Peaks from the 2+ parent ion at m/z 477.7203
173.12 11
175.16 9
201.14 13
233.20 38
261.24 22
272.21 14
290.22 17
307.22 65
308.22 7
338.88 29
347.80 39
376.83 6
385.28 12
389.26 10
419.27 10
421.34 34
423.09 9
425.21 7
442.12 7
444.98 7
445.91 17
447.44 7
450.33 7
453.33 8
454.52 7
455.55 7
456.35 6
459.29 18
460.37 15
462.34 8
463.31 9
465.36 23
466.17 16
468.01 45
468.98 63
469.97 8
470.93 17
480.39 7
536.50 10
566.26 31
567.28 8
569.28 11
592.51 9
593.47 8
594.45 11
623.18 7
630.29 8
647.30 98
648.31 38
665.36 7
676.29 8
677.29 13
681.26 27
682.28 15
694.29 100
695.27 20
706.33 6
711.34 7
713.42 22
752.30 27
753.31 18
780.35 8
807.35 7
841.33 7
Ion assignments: y(1) = 175.16 | a(2) = 233.20 | b(2) = 261.24 | y(2)-18 = 272.21 | y(2) = 290.22 | y(5)^2+ = 347.80 | b(3) = 389.26 | y(3) = 419.27 | y(6)^2+ = 421.34 | p-18^2+ = 468.98 | b(4) = 536.50 | y(4) = 566.26 | y(4) iso1 = 567.28 | b(5)-18 = 647.30 | b(5)-18 iso1 = 648.31 | b(5) = 665.36 | y(5)-18 = 676.29 | y(5)-17 = 677.29 | y(5) = 694.29 | y(5) iso1 = 695.27 | b(6) = 780.35 | y(6) = 841.33
Best match: LFQM[Oxidation]EDR [0.99]
PTMs: oxidation on M4
Elemental formula: C40H63N11O14S
Bond coverage: 6 of 6
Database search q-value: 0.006

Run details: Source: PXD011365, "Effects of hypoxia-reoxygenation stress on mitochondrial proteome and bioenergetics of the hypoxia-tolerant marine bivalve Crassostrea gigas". The origin of the sample is Magallana gigas. Digestion protease: trypsin. Low-resolution MS/MS; allow 0.5 m/z on fragment masses.